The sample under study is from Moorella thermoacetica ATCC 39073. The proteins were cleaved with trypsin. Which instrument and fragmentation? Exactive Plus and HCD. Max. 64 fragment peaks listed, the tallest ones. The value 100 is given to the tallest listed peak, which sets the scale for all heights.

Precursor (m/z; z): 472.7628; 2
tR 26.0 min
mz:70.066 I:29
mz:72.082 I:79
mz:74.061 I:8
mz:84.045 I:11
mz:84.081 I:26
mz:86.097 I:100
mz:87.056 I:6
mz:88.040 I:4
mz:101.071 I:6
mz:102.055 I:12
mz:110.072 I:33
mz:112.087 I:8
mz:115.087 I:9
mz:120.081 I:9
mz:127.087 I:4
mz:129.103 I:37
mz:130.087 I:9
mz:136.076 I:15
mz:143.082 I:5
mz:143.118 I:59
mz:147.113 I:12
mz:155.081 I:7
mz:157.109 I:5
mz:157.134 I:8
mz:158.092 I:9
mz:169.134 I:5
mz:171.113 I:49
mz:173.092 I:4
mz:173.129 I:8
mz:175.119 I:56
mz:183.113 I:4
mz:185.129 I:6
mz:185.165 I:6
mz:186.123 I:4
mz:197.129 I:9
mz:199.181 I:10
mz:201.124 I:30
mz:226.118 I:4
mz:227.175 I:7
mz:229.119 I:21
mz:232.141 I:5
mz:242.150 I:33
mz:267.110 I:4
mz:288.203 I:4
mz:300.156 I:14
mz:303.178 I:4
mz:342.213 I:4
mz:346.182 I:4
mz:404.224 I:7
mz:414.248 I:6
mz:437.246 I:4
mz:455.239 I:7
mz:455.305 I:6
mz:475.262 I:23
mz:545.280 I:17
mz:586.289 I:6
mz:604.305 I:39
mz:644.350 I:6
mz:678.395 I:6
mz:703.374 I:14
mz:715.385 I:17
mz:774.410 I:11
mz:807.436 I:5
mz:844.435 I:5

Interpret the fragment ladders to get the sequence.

The neutral mass is 943.511 Da for the 2+ precursor at m/z 472.7628.

Reading from the C-terminal end, the y series starts at water plus a proton (19.018):
y1 175.119: +156.101 = R
y2 232.141: +57.022 = G
y3 303.178: +71.037 = A
y4 404.224: +101.046 = T
y5 475.262: +71.038 = A
y6 604.305: +129.043 = E
y7 703.374: +99.069 = V
y8 774.410: +71.036 = A
From the final y ion to the whole peptide (MH+): 170.11 = possibly A + V, or G + L/I (order not shown)

b ladder as read from the N-terminus, with a proton (1.007) as the base:
b2 171.113: +170.106 = possibly A + V, or G + L/I (order not shown)
b3 242.150: +71.037 = A

What the steps support is [gap 170.106]AVEATAGR; they leave the rest open.

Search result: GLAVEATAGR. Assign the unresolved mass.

170.106 Da is GL, whose residues add up to 170.106.
The whole peptide comes to 943.509 Da, against 943.511 measured.

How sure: high, 99%
Explained peaks: imm. V = 72.08, imm. T = 74.06, imm. E-H2O = 84.05, imm. L/I = 86.10, imm. E = 102.06, imm. R-NH3 = 112.09, a2 = 143.12, int(AT-H2O) = 155.08, y1-H2O = 157.11, int(LA-CO) = 157.13, y1-NH3 = 158.09, b2 = 171.11, int(AT) = 173.09, y1 = 175.12, int(LA) = 185.13, int(VE-CO) = 201.12, int(VE) = 229.12, y2 = 232.14, b3 = 242.15, int(AVE) = 300.16, y3 = 303.18, y4 = 404.22, y5 = 475.26, y6 = 604.31, y7 = 703.37, y8 = 774.41